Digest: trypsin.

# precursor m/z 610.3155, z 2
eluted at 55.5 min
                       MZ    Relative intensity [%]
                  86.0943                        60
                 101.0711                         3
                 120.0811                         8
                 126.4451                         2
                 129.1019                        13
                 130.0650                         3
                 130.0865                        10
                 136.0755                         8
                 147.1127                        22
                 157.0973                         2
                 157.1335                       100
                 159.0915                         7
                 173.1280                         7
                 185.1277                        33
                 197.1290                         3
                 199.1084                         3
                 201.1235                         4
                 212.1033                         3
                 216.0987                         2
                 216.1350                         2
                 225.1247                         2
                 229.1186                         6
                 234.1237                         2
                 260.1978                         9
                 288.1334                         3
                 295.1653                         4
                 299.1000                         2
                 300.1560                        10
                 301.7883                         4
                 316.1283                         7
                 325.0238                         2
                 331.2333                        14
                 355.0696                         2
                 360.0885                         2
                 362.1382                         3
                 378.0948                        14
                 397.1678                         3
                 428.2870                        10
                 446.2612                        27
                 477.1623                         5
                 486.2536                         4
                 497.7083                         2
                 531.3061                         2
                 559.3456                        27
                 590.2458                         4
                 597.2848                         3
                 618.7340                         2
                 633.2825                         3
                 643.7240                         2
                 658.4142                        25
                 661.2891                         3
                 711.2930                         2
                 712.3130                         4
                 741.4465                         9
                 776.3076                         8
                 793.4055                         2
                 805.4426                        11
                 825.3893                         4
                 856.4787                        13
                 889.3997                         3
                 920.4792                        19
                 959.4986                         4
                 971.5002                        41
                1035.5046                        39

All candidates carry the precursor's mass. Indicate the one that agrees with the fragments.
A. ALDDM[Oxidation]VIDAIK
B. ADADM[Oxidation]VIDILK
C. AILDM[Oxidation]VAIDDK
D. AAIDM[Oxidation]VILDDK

Option A, ALDDM[Oxidation]VIDAIK. Matching b and y ions: 13 for A, 2 for B, 3 for C and 1 for D.

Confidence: 99%
Annotated peaks:
147.1127: y1
260.1978: y2
331.2333: y3
446.2612: y4
559.3456: y5
658.4142: y6
805.4426: y7
920.4792: y8
1035.5046: y9
185.1277: b2
300.1560: b3
661.2891: b6
889.3997: b8
129.1019: y1-H2O
130.0865: y1-NH3
741.4465: y7-CH4SO
856.4787: y8-CH4SO
971.5002: y9-CH4SO
397.1678: b4-H2O
597.2848: b6-CH4SO
157.1335: a2
201.1235: int. LD-CO
229.1186: int. LD
362.1382: int. DM[Oxidation]V
378.0948: int. DDM[Oxidation]
477.1623: int. DDM[Oxidation]V
86.0943: L/I immonium